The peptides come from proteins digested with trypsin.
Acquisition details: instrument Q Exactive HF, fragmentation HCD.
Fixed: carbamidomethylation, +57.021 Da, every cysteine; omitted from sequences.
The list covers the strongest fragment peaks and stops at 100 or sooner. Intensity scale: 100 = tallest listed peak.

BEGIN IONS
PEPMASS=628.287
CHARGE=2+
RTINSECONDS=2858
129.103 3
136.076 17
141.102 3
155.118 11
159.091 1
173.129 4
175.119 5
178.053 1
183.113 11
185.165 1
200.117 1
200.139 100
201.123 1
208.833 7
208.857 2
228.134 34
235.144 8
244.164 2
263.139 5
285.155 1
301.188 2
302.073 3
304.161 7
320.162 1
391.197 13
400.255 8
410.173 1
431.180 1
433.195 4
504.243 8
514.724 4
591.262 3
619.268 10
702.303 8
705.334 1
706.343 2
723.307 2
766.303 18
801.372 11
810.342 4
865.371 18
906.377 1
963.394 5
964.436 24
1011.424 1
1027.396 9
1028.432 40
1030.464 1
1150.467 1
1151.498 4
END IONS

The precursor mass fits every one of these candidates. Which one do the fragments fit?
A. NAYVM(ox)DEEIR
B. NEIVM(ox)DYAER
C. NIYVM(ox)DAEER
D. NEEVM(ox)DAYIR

The peptide is NIYVM(ox)DAEER (C). A count of matched b and y ions gives 1 for A, 2 for B, 11 for C and 1 for D.

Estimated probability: 99%
Fragment annotation: 136.076 (Imm-Y) | 175.119 (y1) | 200.139 (a2) | 228.134 (b2) | 235.144 (int YV-CO) | 263.139 (int YV) | 304.161 (y2) | 391.197 (b3) | 410.173 (int YVM(ox)) | 433.195 (y7^2) | 504.243 (y4) | 514.724 (y8^2) | 619.268 (y5) | 702.303 (y6-CH4SO) | 766.303 (y6) | 801.372 (y7-CH4SO) | 865.371 (y7) | 964.436 (y8-CH4SO) | 1028.432 (y8)